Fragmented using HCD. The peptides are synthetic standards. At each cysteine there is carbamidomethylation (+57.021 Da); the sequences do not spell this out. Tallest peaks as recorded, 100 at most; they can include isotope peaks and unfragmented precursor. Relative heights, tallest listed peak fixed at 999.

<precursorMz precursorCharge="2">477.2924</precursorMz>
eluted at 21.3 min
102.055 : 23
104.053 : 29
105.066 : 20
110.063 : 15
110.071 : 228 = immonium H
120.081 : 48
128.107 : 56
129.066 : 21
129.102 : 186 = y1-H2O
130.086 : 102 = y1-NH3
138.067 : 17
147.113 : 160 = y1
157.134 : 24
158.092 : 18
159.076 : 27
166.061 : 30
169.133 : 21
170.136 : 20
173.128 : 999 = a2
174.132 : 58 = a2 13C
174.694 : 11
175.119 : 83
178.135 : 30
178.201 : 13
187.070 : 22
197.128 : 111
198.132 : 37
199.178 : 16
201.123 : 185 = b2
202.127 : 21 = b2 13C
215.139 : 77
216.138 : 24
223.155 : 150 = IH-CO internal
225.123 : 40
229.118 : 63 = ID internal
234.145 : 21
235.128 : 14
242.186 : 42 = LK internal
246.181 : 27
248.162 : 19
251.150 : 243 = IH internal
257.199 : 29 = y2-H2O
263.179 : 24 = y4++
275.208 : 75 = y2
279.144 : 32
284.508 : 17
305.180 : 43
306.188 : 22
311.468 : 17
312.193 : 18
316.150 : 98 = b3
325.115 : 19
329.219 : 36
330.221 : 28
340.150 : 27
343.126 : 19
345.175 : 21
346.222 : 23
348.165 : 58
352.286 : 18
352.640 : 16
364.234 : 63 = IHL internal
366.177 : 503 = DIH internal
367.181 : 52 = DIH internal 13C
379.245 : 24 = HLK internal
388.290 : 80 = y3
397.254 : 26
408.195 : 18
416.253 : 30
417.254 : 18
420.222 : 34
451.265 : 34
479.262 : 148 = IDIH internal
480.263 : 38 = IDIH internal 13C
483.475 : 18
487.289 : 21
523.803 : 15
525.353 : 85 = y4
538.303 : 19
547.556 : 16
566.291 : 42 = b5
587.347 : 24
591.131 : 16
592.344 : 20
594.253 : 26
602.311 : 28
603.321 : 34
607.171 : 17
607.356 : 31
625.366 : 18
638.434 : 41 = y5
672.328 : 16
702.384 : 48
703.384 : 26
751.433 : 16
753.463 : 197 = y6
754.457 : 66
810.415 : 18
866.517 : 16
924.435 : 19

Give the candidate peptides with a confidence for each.
SIDIHLKK
ID confidence: almost certain

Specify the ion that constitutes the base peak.
m/z 173.128: a2, the first 2 residues (SI), charge 1+, minus CO.